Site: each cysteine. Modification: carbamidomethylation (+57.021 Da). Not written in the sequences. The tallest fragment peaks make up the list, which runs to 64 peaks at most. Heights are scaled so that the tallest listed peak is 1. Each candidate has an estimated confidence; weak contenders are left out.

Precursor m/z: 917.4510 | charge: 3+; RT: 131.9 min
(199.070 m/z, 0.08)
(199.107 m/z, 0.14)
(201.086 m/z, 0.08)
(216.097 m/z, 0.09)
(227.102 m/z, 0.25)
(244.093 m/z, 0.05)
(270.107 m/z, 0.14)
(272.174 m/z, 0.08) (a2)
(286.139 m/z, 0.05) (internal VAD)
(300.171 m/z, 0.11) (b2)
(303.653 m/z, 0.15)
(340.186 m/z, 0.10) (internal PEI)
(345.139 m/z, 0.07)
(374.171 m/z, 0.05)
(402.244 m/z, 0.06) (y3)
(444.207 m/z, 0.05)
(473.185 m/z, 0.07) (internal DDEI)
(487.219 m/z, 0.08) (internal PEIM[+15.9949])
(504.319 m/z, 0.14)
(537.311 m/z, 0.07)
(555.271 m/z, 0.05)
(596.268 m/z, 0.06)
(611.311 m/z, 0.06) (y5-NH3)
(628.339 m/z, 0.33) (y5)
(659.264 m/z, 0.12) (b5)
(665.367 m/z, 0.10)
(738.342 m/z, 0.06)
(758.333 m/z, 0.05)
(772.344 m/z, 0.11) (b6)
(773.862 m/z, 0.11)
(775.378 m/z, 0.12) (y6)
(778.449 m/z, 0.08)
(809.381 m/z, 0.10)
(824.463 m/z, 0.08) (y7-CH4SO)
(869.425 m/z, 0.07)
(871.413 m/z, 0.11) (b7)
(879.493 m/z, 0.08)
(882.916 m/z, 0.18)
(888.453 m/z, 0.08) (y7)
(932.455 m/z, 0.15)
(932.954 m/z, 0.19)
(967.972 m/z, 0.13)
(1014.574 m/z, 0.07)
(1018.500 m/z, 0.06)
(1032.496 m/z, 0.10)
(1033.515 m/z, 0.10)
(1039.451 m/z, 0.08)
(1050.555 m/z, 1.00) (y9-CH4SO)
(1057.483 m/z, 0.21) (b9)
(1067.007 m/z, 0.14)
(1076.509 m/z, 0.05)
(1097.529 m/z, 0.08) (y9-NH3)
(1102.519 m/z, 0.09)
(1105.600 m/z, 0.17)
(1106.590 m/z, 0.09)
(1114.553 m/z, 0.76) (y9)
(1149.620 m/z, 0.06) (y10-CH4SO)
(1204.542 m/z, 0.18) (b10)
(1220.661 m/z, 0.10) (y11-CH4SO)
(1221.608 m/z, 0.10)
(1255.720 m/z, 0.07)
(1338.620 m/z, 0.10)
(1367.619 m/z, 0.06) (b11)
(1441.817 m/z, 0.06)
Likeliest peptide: IWDDEIVADFYVAVPEIM[+15.9949]PELNR
Confidence: firm
Formula: C126H188N28O39S
Theoretical neutral mass: 2749.3309 Da
Mass error: +0.1 ppm
Share of listed intensity explained: 50%
Backbone bonds with an ion: 12 of 22
Protein's organism: Homo sapiens

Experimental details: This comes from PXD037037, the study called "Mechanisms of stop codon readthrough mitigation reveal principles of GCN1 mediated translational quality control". Species listed for the study: Caenorhabditis elegans and Homo sapiens. Proteolysis was carried out with trypsin. The measurements used Q Exactive HF as the mass spectrometer and HCD for fragmentation.